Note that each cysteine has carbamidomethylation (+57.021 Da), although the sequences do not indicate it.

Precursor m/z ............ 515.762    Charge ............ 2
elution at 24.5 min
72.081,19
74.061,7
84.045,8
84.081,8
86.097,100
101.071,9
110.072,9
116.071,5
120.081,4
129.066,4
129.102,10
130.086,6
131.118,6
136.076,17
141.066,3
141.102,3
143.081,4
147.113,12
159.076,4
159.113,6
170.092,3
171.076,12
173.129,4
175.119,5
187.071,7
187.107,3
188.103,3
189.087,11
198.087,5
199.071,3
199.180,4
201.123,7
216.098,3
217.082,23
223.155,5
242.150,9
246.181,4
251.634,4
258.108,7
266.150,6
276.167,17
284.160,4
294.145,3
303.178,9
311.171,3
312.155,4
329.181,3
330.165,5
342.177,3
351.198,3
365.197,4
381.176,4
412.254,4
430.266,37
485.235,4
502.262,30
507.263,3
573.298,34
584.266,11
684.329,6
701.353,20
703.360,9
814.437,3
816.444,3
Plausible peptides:
  TDIQAPETR (0.99)
Modified residues: none; Elemental formula: C42H71N13O17; Calculated monoisotopic mass: 1029.5091 Da; Intensity explained: 51%; Backbone bonds with an ion: 6 of 8; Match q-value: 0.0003; Protein match: Starch-binding domain-containing protein 1 (stbd1, A0A671W389); Observed mass: 1029.509 Da
Peak annotations: y1 175.12 | y2 276.17 | y4 502.26 | y4^2+ 251.63 | y5 573.30 | y6 701.35 | y7 814.44 | b2 217.08 | b3 330.17 | y4-17 485.24 | y6-17 684.33 | y6-18^2+ 342.18 | b2-18 199.07 | b3-18 312.16 | a1 74.06 | a2 189.09 | int. IQ 242.15 | immonium E-18 84.05 | immonium L/I 86.10 | immonium Q 101.07

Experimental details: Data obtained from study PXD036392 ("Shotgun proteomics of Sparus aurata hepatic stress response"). Biological source: Sparus aurata. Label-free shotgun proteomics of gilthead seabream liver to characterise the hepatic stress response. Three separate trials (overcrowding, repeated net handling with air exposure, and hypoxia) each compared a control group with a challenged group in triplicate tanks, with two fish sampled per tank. Sample details: material: liver; trial: hypoxia; time: 48 h. Digestion of the proteins employed trypsin. Tandem mass spectra were obtained on Q Exactive.